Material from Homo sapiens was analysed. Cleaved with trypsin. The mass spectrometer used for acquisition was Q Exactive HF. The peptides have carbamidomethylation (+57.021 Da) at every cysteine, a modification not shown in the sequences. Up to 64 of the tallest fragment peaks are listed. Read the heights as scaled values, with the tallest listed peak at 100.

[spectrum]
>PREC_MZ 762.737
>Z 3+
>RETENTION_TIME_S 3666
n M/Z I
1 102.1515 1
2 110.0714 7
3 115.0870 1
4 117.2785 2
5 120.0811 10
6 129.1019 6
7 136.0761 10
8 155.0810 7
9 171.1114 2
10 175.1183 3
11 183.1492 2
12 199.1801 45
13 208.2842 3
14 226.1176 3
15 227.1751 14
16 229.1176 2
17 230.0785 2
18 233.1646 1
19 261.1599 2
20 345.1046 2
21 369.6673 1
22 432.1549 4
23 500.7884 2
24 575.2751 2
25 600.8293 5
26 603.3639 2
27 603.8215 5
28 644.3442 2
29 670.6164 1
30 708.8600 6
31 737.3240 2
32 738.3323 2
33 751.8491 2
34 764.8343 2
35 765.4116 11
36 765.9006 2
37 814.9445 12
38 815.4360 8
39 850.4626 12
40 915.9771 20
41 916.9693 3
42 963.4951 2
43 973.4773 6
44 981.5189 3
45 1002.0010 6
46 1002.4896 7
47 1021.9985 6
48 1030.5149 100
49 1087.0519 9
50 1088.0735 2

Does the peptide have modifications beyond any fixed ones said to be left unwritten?
No.

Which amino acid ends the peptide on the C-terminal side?
That is arginine (R).

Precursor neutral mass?
First m/z − 1.00728, then × 3: 2285.189 Da.

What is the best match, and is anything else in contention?
IIGGDMAVLSEAELSRFPQPR
Estimated confidence: 99%

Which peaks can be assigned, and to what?
1030.51 y19^2
199.18 a2
915.98 y16^2
227.18 b2
850.46 y15^2
814.94 y14^2
765.41 y13^2
120.08 imm F
1087.05 y20^2
1022.00 y19-NH3^2
973.48 y17^2
708.86 y12^2
1002.00 y18^2
600.83 y10^2
175.12 y1
226.12 int PQ
644.34 y5
230.08 int GGD
500.79 y8^2
171.11 int IG

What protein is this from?
Papilin (PAPLN, O95428), residues 994 to 1014.

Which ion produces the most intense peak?
The ion at m/z 1030.5149 is y19^2, corresponding to the last 19 residues (GGDMAVLSEAELSRFPQPR), charge 2+.

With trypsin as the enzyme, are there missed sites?
1 missed, following R16.

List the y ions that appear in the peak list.
y1, y5, y8, y10, y12, y13, y14, y15, y16, y17, y18, y19 and y20.